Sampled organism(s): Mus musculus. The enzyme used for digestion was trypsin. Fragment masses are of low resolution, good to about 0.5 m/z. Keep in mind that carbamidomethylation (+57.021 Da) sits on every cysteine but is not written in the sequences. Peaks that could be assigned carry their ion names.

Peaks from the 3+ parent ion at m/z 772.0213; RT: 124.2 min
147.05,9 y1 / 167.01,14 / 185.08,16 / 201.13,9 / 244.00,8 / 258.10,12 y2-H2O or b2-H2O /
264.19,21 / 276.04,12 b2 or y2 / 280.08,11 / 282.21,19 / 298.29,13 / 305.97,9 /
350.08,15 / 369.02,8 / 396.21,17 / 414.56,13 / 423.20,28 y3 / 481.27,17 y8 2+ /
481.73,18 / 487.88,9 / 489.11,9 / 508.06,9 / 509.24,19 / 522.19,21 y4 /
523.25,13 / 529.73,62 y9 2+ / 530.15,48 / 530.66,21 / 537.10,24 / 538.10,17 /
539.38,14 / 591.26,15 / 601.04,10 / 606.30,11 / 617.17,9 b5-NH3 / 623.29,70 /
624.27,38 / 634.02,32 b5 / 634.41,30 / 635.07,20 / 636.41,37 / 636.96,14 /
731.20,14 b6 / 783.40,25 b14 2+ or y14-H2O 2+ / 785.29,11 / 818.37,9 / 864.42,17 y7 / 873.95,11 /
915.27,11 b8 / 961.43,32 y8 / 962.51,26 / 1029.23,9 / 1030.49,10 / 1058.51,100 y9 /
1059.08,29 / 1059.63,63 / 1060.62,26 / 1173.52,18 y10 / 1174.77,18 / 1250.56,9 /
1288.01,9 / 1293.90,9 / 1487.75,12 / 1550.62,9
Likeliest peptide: CDDDQPPSILDPPDQVVFEK, 99%
Elemental formula: C100H152N24O37S
Calculated monoisotopic mass: 2313.0471 Da
Mass error: -2.2 ppm
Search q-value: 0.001
Source protein: Hepatocyte growth factor-like protein (Mst1, P26928)
Location: 457-476
Organism: Mus musculus
Precursor neutral mass: 2313.042 Da
Stretches of unproven order: C1-Q5, P7-S8, D14-V16, F18-E19